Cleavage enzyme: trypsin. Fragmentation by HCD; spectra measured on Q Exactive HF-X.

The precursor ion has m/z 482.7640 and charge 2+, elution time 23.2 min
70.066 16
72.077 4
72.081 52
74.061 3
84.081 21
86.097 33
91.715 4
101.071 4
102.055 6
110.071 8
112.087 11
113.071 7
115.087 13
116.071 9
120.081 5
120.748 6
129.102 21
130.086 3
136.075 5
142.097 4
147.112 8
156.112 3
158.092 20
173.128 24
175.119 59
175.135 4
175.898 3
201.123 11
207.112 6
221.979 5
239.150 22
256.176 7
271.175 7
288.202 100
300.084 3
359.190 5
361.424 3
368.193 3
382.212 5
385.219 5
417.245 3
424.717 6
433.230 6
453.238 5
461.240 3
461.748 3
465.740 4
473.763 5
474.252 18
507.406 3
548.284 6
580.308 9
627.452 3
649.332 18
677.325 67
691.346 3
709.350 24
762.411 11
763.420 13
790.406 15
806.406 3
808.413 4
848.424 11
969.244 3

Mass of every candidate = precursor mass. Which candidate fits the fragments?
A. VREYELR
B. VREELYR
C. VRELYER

The answer is VREYELR, option A.

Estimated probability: 0.99
Peak assignments: 175.119 is y1 | 288.202 is y2 | 417.245 is y3 | 580.308 is y4 | 709.350 is y5 | 433.230 is y6++ | 256.176 is b2 | 385.219 is b3 | 548.284 is b4 | 677.325 is b5 | 790.406 is b6 | 158.092 is y1-NH3 | 271.175 is y2-NH3 | 691.346 is y5-H2O | 848.424 is y6-NH3 | 424.717 is y6-NH3++ | 239.150 is b2-NH3 | 368.193 is b3-NH3 | 649.332 is a5 | 762.411 is a6 | 473.763 is p-H2O++ | 474.252 is p-NH3++ | 72.081 is imm. V | 86.097 is imm. L/I | 102.055 is imm. E | 112.087 is imm. R-NH3 | 136.075 is imm. Y